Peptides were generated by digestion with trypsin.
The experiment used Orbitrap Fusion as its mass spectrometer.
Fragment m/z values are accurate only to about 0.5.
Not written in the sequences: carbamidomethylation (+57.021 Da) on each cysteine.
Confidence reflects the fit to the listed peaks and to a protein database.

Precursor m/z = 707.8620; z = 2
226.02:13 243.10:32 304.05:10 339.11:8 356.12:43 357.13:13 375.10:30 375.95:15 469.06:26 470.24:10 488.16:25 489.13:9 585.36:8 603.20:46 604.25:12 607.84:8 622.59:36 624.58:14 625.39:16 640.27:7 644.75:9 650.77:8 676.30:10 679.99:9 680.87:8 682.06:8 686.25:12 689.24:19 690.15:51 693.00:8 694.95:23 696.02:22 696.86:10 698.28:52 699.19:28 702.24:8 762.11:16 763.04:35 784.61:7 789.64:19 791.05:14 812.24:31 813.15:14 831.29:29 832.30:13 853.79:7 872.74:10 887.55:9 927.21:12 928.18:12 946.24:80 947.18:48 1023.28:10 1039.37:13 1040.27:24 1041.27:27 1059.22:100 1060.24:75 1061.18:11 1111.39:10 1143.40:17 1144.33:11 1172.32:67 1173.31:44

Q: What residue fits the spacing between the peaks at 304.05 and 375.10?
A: Spacing 71.05 -> alanine (A), residue mass 71.04.

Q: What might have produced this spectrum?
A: NQILDEVDIAER
Confidence: 0.99

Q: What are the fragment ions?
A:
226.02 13 b2-NH3
243.10 32 b2
304.05 10 y2
339.11 8 b3-NH3
356.12 43 b3
357.13 13 b3 13C
375.10 30 y3
375.95 15 ?
469.06 26 b4
470.24 10 b4 13C
488.16 25 y4
489.13 9 y4 13C
585.36 8 y5-H2O
603.20 46 y5
604.25 12 y5 13C
607.84 8 ?
622.59 36 ?
624.58 14 ?
625.39 16 ?
640.27 7 ?
644.75 9 ?
650.77 8 y11++
676.30 10 ?
679.99 9 ?
680.87 8 ?
682.06 8 ?
686.25 12 ?
689.24 19 ?
690.15 51 ?
693.00 8 ?
694.95 23 ?
696.02 22 ?
696.86 10 ?
698.28 52 ?
699.19 28 ?
702.24 8 y6
762.11 16 ?
763.04 35 ?
784.61 7 ?
789.64 19 ?
791.05 14 ?
812.24 31 b7
813.15 14 b7 13C
831.29 29 y7
832.30 13 y7 13C
853.79 7 ?
872.74 10 ?
887.55 9 ?
927.21 12 b8
928.18 12 ?
946.24 80 y8
947.18 48 y8 13C
1023.28 10 b9-NH3
1039.37 13 ?
1040.27 24 b9
1041.27 27 ?
1059.22 100 y9
1060.24 75 y9 13C
1061.18 11 ?
1111.39 10 b10
1143.40 17 ?
1144.33 11 ?
1172.32 67 y10
1173.31 44 y10 13C